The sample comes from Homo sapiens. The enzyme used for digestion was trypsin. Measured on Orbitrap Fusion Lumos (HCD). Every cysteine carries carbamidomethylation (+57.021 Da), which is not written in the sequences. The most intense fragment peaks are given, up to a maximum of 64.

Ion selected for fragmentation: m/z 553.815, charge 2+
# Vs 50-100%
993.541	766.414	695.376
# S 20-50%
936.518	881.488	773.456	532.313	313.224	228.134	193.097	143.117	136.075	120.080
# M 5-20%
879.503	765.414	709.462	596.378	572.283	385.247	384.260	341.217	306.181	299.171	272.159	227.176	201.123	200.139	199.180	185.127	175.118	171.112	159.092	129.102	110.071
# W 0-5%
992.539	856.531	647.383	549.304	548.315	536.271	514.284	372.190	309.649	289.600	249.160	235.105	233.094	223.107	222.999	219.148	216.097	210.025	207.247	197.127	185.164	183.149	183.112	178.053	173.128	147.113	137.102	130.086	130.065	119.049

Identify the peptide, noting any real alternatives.
* LGGIAYFLSR(+10), high, 99%

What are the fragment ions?
imm(F) at 120.08 | imm(Y) at 136.08 | a(2) at 143.12 | b(2) at 171.11 | internal-LS-CO at 173.13 | internal-LS-H2O at 183.11 | y(1) at 185.13 | a(3) at 200.14 | internal-LS at 201.12 | b(3) at 228.13 | y(2) at 272.16 | internal-GGIA at 299.17 | a(4) at 313.22 | b(4) at 341.22 | y(3) at 385.25 | y(4) at 532.31 | y(5) at 695.38 | y(6) at 766.41 | y(7) at 879.50 | y(8) at 936.52 | y(9) at 993.54

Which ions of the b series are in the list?
b2, b3 and b4.

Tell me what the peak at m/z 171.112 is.
Peak m/z 171.112 -> b(2): the first 2 residues (LG), charge 1+.